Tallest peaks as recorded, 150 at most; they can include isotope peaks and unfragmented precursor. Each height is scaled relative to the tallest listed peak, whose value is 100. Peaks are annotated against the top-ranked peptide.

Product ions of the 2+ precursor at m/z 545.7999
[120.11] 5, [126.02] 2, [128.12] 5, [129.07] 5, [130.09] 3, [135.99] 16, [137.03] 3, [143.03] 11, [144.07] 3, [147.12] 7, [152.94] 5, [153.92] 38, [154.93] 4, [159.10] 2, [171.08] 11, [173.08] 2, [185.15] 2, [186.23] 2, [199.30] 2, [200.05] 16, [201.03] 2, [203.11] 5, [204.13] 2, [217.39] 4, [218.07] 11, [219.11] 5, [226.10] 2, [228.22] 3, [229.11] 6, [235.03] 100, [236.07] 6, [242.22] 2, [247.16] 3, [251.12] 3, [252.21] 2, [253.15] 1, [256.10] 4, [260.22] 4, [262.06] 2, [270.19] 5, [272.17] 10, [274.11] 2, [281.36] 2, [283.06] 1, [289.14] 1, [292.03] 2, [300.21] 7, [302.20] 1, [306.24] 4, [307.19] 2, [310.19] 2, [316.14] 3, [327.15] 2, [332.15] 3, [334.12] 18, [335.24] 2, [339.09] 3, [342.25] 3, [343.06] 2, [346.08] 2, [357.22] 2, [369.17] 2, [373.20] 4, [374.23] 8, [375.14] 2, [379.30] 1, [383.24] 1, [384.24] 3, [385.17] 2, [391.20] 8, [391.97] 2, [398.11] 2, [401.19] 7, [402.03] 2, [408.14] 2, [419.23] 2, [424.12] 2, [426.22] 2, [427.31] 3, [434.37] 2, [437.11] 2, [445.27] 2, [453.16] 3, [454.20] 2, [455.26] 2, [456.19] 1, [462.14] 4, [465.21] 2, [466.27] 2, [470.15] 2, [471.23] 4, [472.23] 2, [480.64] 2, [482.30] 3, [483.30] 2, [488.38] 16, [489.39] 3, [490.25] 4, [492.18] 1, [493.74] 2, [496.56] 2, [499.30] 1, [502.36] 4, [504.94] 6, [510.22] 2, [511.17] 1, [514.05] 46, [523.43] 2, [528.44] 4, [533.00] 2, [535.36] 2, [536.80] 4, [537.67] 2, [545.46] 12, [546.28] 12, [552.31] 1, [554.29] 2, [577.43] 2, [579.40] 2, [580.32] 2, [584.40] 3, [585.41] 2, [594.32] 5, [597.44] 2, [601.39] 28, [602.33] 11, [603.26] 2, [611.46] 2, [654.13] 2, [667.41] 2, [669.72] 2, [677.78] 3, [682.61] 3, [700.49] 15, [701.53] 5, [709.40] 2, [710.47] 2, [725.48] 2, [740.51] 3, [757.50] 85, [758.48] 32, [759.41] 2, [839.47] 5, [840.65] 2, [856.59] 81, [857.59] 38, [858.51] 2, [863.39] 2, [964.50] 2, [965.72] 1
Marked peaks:
ion	m/z
y1+	147.12
y2+	260.22
y3+	374.23
y4+	488.38
y5+	601.39
y6+	700.49
y7+	757.50
y8+	856.59
b2+	235.03
b3+	334.12
b4+	391.20
b5+	490.25
y4-NH3+	471.23
y5-NH3+	584.40
b2-NH3+	218.07
b3-H2O+	316.14
b4-H2O+	373.20
a3+	306.24
y3+ 13C	375.14
y4+ 13C	489.39
y5+ 13C	602.33
y6+ 13C	701.53
y7+ 13C	758.48
y8+ 13C	857.59
Likeliest peptide: SM[Oxidation]VGVLNNLK - very strong
PTMs: oxidation on M2; Formula: C46H83N13O15S; Share of listed intensity explained: 51%; Bonds covered: 8 of 9; Protein: Large ribosomal subunit protein uL4 (rplD, B8I7Y0); Location: 138-147; Protein's organism: Ruminiclostridium cellulolyticum; Order taken from the database: S1-M2

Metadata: Conditions of this sample: organism: Ruminiclostridium cellulolyticum + Desulfovibrio vulgaris + Methanospirillum hungatei + Methanosaeta concilii; strain: H10 + Hildenborough + JF-1 + GP6; material: cells (quad-culture cell pellet); medium: modified VM medium with 10 g/L cellulose. The proteins were cleaved with trypsin. MS/MS on LTQ Orbitrap Elite, fragmentation by HCD. The fragment scans are low resolution (about ±0.5 m/z).